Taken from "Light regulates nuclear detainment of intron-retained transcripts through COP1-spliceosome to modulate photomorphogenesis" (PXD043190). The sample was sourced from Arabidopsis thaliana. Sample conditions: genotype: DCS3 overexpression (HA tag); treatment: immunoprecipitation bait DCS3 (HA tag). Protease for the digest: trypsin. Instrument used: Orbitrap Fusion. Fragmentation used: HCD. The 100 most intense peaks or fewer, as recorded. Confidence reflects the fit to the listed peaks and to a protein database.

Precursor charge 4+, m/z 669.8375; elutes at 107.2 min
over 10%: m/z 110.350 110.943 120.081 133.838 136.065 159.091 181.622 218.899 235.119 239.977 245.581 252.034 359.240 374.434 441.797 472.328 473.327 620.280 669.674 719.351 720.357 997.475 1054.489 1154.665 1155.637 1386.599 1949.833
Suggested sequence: DRNAYVFWDAFHPTEAANVIIAR - low, 60%
Neutral mass: 2675.321 Da
Peak identities:
ion	m/z
y3+ +IAR	359.240
y4+ +I	472.328
y11+	1154.665
b5+	620.280
b6+ +V	719.351
imm(F)	120.081
imm(W)	159.091
b6+ iso1	720.357